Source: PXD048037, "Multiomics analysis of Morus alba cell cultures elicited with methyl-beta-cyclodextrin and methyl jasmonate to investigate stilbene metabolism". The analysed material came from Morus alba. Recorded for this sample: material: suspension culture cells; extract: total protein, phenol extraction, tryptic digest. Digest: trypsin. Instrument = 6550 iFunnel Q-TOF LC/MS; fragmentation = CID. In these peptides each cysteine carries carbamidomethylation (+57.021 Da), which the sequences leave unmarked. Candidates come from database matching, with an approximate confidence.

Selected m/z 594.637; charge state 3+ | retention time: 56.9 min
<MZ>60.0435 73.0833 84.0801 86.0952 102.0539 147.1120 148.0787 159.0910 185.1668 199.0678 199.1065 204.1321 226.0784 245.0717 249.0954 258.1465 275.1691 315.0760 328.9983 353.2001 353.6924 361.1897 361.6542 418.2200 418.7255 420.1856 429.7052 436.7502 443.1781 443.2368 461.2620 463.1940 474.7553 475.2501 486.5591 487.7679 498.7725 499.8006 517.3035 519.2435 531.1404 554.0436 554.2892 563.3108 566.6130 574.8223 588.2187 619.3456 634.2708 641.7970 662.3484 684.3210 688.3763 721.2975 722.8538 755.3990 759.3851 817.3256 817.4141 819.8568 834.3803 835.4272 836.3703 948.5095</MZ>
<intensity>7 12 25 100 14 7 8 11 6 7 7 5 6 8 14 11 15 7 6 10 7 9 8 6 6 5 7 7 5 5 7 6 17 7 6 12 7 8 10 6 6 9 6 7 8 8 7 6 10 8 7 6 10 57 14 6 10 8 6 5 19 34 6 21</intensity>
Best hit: LSHPALSELLSDEDQK, probability 0.99
Mods: none; Elemental formula: C76H124N20O29; Cleavages seen: 10 of 15; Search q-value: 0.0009; Neutral mass: 1780.889 Da; Peptide ends: one end was not made by the enzyme; Residues the ladder does not order: L1-H3, P4-L6, E13-D14
Fragment assignments:
m/z 60.04: immonium S
m/z 84.08: immonium K-NH3
m/z 86.10: immonium L/I
m/z 102.05: immonium E
m/z 147.11: y1
m/z 258.15: y2-NH3
m/z 275.17: y2
m/z 353.69: b7++
m/z 418.22: b8++
m/z 418.73: b8++ iso1
m/z 474.76: b9++
m/z 519.24: y4
m/z 574.82: b11++
m/z 619.35: b6
m/z 634.27: y5
m/z 688.38: b7-H2O
m/z 721.30: y6
m/z 722.85: y13++
m/z 817.41: b8-H2O
m/z 834.38: y7
m/z 835.43: b8
m/z 948.51: b9